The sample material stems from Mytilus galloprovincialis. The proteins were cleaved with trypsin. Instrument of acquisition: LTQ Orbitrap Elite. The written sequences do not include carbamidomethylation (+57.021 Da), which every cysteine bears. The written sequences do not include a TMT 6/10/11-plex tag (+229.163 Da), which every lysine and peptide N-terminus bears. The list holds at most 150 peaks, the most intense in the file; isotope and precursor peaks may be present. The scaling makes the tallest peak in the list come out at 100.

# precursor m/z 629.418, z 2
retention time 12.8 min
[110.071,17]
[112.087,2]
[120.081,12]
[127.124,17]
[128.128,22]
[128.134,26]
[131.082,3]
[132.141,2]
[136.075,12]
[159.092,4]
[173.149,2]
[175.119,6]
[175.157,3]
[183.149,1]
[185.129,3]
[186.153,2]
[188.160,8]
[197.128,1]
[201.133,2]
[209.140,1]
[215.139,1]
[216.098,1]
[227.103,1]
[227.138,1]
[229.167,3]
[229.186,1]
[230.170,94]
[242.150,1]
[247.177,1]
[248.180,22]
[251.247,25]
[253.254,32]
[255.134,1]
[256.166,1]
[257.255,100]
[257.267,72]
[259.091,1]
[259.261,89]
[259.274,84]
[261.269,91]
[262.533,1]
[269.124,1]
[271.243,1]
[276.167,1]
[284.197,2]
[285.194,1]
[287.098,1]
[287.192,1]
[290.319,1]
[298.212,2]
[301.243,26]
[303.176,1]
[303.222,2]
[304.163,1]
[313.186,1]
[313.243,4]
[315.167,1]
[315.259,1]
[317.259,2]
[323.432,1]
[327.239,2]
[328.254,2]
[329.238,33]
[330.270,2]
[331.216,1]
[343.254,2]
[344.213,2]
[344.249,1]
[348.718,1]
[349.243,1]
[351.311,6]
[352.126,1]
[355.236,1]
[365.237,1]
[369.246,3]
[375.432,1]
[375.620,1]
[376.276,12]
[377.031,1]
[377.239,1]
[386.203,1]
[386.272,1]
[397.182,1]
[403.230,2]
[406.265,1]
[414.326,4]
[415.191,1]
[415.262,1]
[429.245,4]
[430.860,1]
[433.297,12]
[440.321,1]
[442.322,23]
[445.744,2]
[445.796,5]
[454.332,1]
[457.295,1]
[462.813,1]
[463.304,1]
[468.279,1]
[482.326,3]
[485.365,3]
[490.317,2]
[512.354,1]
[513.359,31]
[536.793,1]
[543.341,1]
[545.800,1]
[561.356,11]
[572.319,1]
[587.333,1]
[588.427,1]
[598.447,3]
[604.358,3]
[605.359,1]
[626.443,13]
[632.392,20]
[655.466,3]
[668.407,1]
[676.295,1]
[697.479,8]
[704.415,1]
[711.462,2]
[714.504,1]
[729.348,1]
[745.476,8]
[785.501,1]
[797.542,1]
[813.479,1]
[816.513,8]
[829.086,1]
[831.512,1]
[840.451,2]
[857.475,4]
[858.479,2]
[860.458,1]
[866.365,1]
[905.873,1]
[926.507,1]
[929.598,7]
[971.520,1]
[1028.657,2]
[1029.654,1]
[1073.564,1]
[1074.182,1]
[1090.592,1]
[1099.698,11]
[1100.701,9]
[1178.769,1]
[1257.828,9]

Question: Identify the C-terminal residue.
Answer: Lysine, i.e. K.

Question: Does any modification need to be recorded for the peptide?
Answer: No, none.

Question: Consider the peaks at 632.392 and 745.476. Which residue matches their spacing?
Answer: Delta = 113.084; match: leucine or isoleucine (L/I) (residue mass 113.084).

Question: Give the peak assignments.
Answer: y1 = 376.28, y2 = 433.30, y3 = 561.36, y4 = 632.39, y5 = 745.48, y6 = 816.51, y7 = 929.60, b1 = 329.24, b2 = 442.32, b3 = 513.36, b4 = 626.44, b5 = 697.48, y3-H2O = 543.34, a1 = 301.24, a2 = 414.33, a3 = 485.37, a4 = 598.45, p = 1257.83, int. AIA = 256.17, int. IAI = 298.21, int. IAQ = 313.19, whole tag = 230.17, reporter = 127.12, reporter = 128.13, reporter = 128.13

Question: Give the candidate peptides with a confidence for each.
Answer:
- VIAIAQGK (prob. 0.99)

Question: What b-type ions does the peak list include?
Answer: b1, b2, b3, b4 and b5.